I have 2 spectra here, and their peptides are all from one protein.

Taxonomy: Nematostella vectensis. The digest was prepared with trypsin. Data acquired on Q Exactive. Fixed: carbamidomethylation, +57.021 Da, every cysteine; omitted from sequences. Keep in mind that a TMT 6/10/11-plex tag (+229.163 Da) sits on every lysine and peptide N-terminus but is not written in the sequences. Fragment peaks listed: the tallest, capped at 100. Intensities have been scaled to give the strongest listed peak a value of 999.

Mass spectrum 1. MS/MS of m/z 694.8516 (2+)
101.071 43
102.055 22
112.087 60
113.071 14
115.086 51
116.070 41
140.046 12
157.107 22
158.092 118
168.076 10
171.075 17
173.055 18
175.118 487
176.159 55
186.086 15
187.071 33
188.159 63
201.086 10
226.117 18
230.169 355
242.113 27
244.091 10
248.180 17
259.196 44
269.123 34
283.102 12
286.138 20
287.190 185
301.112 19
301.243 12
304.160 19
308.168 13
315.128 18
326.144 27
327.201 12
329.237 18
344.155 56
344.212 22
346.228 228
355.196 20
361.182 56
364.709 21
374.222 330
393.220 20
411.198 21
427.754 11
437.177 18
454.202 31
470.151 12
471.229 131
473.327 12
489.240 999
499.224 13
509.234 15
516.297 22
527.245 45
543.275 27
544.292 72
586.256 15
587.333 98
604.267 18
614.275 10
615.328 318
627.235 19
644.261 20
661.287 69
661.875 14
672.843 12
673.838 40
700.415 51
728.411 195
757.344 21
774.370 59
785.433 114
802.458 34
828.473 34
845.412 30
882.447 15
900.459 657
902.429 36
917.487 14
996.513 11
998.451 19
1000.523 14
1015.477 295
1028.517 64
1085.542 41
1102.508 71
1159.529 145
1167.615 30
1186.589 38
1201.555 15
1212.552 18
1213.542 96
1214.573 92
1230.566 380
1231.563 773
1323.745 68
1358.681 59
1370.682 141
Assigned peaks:
| m/z | ion |
|---|---|
| 175.12 | y1 +R |
| 304.16 | y2 +E |
| 361.18 | y3 +G |
| 489.24 | y4 +Q |
| 604.27 | y5 +D |
| 661.29 | y6 +G |
| 774.37 | y7 +L |
| 845.41 | y8 +A |
| 902.43 | y9 +G |
| 1015.48 | y10 +P[+15.9949] |
| 1102.51 | y11 +S |
| 287.19 | b1 +G |
| 374.22 | b2 +S |
| 544.29 | b4 +P[+15.9949]G |
| 615.33 | b5 +A |
| 728.41 | b6 +L |
| 785.43 | b7 +G |
| 900.46 | b8 +D |
| 1028.52 | b9 +Q |
| 1085.54 | b10 +G |
| 1214.57 | b11 +E |
| 157.11 | y1-H2O |
| 158.09 | y1-NH3 |
| 344.16 | y3-NH3 |
| 471.23 | y4-H2O |
| 586.26 | y5-H2O |
| 644.26 | y6-NH3 |
| 757.34 | y7-NH3 |
| 998.45 | y10-NH3 |
| 882.45 | b8-H2O |
| 259.20 | a1 |
| 346.23 | a2 |
| 516.30 | a4 |
| 587.33 | a5 |
| 700.42 | a6 |
| 1000.52 | a9 |
| 1186.59 | a11 |
| 171.08 | int(P[+15.9949]G) |
| 173.06 | int(GD) |
| 186.09 | int(QG) |
| 187.07 | int(GE) |
| 201.09 | int(SP[+15.9949]) |
| 242.11 | int(P[+15.9949]GA) |
| 244.09 | int(DQ) |
| 286.14 | int(LGD) |
| 301.11 | int(GDQ) |
| 315.13 | int(QGE) |
| 355.20 | int(P[+15.9949]GAL) |
| 527.25 | int(P[+15.9949]GALGD) |
| 101.07 | immonium Q |
| 102.06 | immonium E |
| 112.09 | immonium R-NH3 |
| 230.17 | whole tag |
Assignment: GSP[+15.9949]GALGDQGER
Confidence: 0.90
Next best: none

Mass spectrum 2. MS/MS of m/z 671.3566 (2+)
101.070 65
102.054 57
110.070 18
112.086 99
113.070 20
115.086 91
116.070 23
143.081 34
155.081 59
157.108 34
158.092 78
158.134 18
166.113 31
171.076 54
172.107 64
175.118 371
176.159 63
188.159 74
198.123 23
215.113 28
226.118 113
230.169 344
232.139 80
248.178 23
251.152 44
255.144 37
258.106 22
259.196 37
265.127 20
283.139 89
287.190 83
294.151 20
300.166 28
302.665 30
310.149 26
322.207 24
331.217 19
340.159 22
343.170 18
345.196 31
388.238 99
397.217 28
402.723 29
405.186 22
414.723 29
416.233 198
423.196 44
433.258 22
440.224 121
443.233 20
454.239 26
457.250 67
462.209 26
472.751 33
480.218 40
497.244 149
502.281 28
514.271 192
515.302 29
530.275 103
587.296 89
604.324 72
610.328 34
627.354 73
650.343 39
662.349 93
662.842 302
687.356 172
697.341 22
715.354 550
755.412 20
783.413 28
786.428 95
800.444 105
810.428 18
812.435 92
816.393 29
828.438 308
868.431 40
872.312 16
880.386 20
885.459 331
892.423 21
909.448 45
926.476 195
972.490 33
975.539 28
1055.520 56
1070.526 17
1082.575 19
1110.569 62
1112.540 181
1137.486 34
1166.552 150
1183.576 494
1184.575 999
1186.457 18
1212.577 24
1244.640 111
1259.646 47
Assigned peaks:
| m/z | ion |
|---|---|
| 175.12 | y1 +R |
| 232.14 | y2 +G |
| 457.25 | y4 +PQ |
| 514.27 | y5 +G |
| 627.35 | y6 +I |
| 755.41 | y7 +Q |
| 812.44 | y8 +G |
| 926.48 | y9 +N |
| 1055.52 | y10 +E |
| 287.19 | b1 +G |
| 416.23 | b2 +E |
| 530.28 | b3 +N |
| 587.30 | b4 +G |
| 715.35 | b5 +Q |
| 828.44 | b6 +I |
| 885.46 | b7 +G |
| 1110.57 | b9 +PQ |
| 157.11 | y1-H2O |
| 158.09 | y1-NH3 |
| 215.11 | y2-NH3 |
| 343.17 | y3-NH3 |
| 440.22 | y4-NH3 |
| 497.24 | y5-NH3 |
| 610.33 | y6-NH3 |
| 909.45 | y9-NH3 |
| 697.34 | b5-H2O |
| 810.43 | b6-H2O |
| 868.43 | b7-NH3 |
| 259.20 | a1 |
| 388.24 | a2 |
| 502.28 | a3 |
| 687.36 | a5 |
| 800.44 | a6 |
| 1082.58 | a9 |
| 662.35 | prec-H2O(2+) |
| 662.84 | prec-NH3(2+) |
| 155.08 | int(GP) |
| 198.12 | int(PQ-CO) |
| 226.12 | int(PQ) |
| 283.14 | int(GPQ) |
| 340.16 | int(GPQG) |
| 101.07 | immonium Q |
| 102.05 | immonium E |
| 112.09 | immonium R-NH3 |
| 230.17 | whole tag |
Assignment: GENGQIGPQGR
Confidence: 0.99
Next best: none

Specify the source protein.
Fibrillar collagen NC1 domain-containing protein (NEMVEDRAFT_v1g205652, A7S288).

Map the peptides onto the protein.
GSPGALGDQGER (287-298), GENGQIGPQGR (512-522).

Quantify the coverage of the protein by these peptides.
Residues covered: 23; residues in the protein: 1448; coverage: 2%.